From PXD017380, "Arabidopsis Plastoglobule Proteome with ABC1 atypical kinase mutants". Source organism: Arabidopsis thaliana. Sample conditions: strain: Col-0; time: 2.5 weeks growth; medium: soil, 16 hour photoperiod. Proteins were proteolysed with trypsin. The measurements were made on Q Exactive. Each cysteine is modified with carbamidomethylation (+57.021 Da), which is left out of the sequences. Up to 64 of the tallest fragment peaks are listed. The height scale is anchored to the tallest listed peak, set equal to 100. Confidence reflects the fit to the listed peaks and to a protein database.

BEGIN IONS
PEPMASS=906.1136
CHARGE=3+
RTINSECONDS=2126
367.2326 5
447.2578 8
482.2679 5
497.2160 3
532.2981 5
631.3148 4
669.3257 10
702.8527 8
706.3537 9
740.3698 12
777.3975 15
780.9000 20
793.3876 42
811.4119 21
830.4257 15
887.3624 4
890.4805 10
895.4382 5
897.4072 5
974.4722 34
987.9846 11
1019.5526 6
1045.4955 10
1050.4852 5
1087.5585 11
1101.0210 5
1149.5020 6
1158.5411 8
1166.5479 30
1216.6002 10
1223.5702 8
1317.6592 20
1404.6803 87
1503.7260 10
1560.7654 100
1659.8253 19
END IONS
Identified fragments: 669.3257 [y5], 740.3698 [y6 +A], 811.4119 [y7 +A], 974.4722 [y8 +Y], 1087.5585 [y9 +I], 1216.6002 [y10 +E], 1317.6592 [y11 +T], 1404.6803 [y12 +S], 702.8527 [y12^2], 1503.7260 [y13 +V], 1560.7654 [y14 +G], 780.9000 [y14^2], 1659.8253 [y15 +V], 830.4257 [y15^2], 987.9846 [y18^2 +GEE], 1166.5479 [y21^2 +NEN], 793.3876 [y7-18], 1101.0210 [y20-17^2], 367.2326 [b4-18], 482.2679 [b5-17]
First choice: GITINENGEEVGVSTEIYAAHEIDR
Confidence: 99%
Could also be: none in contention
Chemical formula: C115H182N32O44
Mass error: +7.4 ppm
Share of listed intensity explained: 81%
Measured neutral mass: 2715.319 Da